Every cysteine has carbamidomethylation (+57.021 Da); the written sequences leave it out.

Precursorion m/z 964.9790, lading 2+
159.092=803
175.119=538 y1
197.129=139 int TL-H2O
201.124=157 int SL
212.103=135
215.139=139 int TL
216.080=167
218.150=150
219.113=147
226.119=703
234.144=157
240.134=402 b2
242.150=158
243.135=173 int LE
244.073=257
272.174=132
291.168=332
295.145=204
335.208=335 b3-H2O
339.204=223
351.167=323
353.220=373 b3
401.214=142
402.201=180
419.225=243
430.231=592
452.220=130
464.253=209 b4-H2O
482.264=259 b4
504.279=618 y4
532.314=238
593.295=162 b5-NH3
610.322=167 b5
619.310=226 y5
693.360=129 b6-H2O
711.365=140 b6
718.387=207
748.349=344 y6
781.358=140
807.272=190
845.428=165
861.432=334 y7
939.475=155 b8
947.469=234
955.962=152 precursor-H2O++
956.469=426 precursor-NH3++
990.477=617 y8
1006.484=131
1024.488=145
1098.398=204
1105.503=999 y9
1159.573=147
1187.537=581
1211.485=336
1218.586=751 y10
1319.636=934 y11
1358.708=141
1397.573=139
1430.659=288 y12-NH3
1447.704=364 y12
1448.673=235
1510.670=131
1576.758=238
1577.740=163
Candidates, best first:
1. (-17.03)-QKLEQTLDELEDSLER, very high
Formula: C81H133N21O33; Monoisotopic mass: 1927.9375 Da; Mass error: +3.1 ppm; Explained intensity: 52%; Cleavages seen: 12 of 15; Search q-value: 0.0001; Neutral mass: 1927.943 Da; Order not fixed by the main ion series: Q1-K2, S13-E15

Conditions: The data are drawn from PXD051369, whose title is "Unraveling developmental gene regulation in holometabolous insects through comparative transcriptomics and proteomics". In terms of species, the sample is from Bombyx mori. Cryo-milled whole animals lysed in LDS/DTT, short NuPAGE gel run, in-gel trypsin digestion, C18 StageTips; 50 cm C18 nanoLC, Orbitrap Exploris 480, positive mode, top-20 DDA; MaxQuant LFQ. Experimental condition: material: whole animal; time: egg, freshly laid (white); stage: egg. Enzymatic digestion was performed using trypsin. Measured on Orbitrap Exploris 480 (HCD).